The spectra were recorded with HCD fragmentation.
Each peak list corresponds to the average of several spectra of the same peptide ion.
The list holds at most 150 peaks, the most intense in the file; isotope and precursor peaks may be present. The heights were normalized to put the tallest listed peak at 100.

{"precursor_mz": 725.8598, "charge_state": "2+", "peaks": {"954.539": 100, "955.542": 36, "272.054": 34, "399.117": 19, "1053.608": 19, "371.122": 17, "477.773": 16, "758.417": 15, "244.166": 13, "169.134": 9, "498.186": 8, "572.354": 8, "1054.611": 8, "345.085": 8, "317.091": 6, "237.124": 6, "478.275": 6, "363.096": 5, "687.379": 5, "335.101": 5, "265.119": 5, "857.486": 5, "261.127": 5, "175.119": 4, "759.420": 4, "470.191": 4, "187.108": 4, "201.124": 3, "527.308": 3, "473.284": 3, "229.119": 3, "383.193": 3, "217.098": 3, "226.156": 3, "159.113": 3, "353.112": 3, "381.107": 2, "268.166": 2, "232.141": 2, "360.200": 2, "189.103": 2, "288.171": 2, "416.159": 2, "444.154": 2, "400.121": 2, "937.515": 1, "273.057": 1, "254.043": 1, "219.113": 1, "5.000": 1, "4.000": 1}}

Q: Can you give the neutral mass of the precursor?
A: Result 1449.705 Da; calc: (m/z − 1.00728) × 2.

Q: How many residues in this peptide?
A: Residue count: 13.

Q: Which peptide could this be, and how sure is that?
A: MS(ph)VVPVADVLQGR (confident, 99%)

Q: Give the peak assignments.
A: 175.12 y_1 | 232.14 y_2 | 268.17 internal-PVA | 360.20 y_3 | 383.19 internal-PVAD | 473.28 y_4 | 477.77 y_9++ | 478.28 y_9++ 13C | 527.31 y_10++ | 572.35 y_5 | 687.38 y_6 | 758.42 y_7 | 759.42 y_7 13C | 857.49 y_8 | 937.52 y_9-NH3 | 954.54 y_9 | 955.54 y_9 13C | 1053.61 y_10 | 1054.61 y_10 13C